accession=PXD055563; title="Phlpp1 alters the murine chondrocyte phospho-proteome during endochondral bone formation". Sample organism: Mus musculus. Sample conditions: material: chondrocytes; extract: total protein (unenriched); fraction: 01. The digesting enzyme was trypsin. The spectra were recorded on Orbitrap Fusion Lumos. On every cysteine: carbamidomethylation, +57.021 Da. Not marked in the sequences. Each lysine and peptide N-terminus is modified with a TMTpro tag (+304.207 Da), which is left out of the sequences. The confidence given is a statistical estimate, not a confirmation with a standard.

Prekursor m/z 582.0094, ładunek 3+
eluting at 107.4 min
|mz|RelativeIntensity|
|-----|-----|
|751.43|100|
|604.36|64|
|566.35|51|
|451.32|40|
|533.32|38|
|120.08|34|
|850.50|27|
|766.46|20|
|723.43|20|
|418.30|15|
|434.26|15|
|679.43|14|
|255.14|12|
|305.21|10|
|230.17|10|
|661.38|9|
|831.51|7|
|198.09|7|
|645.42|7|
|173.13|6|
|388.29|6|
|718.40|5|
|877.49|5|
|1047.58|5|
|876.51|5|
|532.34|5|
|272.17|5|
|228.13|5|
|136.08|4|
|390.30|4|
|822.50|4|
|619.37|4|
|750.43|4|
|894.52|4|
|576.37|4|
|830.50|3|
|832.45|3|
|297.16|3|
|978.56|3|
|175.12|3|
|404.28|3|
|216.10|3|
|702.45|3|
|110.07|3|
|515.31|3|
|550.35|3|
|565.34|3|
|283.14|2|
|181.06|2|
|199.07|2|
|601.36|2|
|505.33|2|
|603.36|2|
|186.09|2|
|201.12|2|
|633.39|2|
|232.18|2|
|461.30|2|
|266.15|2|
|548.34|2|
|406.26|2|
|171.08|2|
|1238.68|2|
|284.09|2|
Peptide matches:
- IDAFVQSLDK [99%]
Mods: only the fixed ones | Calculated mass: 1743.0064 Da | Precursor error: -0.0 ppm | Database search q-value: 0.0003 | Protein's organism: Mus musculus | Neutral mass: 1743.006 Da | Order not shown by the fragments: none
Peak labels: Imm-F (120.08), internal-SL-CO (173.13), internal-QS-H2O (198.09), internal-SL (201.12), internal-QS (216.10), internal-VQ (228.13), cleaved tag (305.21), a1 (390.30), b1 (418.30), y1 (451.32), a2 (505.33), b2-H2O (515.31), b2 (533.32), y2-H2O (548.34), y2 (566.35), a3 (576.37), b3 (604.36), y3 (679.43), a4 (723.43), b4 (751.43), y4 (766.46), a5 (822.50), b5 (850.50), y5-H2O (876.51), y5-NH3 (877.49), y5 (894.52), b6 (978.56), b7-H2O (1047.58)